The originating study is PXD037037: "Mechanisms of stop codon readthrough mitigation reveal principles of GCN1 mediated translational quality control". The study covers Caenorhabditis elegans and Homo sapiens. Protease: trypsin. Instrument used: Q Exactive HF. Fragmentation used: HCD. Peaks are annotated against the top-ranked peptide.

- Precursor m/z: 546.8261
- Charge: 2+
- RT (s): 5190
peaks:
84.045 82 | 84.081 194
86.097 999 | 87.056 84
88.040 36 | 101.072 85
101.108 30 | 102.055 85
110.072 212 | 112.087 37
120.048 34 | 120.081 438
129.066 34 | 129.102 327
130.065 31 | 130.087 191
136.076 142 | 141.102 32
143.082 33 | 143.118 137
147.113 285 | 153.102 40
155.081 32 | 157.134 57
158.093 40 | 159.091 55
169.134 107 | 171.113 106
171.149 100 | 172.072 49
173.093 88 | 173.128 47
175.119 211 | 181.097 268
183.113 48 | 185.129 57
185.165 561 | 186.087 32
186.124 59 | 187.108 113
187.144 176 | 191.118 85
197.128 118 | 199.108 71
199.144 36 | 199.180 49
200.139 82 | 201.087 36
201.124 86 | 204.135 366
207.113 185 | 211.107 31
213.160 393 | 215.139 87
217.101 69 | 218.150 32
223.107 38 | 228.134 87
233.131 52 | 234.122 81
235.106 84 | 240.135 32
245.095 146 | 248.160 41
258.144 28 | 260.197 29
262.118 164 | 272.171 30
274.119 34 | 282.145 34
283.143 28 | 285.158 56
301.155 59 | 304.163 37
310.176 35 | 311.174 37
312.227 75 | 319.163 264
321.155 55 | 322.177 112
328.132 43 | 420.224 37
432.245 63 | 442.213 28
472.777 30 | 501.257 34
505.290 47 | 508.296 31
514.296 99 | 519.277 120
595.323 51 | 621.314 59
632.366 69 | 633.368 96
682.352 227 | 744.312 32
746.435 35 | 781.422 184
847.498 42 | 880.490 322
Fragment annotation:
86.097  immonium L/I
112.087  immonium R-NH3
136.076  immonium Y
158.093  y1-NH3
175.119  y1
185.165  a2
213.160  b2
240.135  internal SGL-H2O
258.144  internal SGL
312.227  b3
321.155  y2-NH3
595.323  y5
682.352  y6
781.422  y7
880.490  y8
Call: VIVVSSGLYR
Estimated confidence: 99%
Chemical formula: C50H85N13O14
Monoisotopic mass: 1091.6339 Da
Precursor mass error: +3.4 ppm
Intensity explained: 31%
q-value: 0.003
Source protein: Retinol dehydrogenase 12-like (dhs-1, P91013)
Position in protein: 145-154
Organism: Caenorhabditis elegans
Precursor neutral mass: 1091.638 Da
Residues the ladder does not order: V1-I2, S6-Y9